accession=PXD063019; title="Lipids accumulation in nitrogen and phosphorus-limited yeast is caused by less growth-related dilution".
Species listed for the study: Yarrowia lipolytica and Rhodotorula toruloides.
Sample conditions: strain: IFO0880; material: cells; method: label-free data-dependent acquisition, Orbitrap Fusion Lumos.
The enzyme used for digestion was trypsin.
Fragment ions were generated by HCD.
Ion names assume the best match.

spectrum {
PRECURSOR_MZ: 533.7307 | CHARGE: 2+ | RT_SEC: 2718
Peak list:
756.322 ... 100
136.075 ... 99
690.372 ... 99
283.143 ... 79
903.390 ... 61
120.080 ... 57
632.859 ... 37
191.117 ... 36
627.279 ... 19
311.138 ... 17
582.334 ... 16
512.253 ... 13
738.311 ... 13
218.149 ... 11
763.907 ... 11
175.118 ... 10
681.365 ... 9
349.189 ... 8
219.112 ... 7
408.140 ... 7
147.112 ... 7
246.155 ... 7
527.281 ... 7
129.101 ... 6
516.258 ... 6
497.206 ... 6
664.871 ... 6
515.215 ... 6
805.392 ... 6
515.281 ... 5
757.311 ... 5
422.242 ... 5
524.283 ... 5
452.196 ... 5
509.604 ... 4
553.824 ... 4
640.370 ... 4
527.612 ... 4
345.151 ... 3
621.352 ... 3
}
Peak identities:
ion	m/z
F immonium	120.080
y1-H2O	129.101
Y immonium	136.075
y1	147.112
y2	218.149
a2	283.143
b2	311.138
y3	349.189
EDY internal	408.140
y7^2	452.196
y4	512.253
y5	627.279
y6-H2O	738.311
y6	756.322
y7	903.390
Best match: YFEDYMAK - secure
Modified residues: none | Calculated monoisotopic mass: 1065.4477 Da | Precursor mass error: -0.8 ppm | Share of listed intensity explained: 62% | Backbone bonds with an ion: 7 of 7 | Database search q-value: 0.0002 | Residues the ladder does not order: none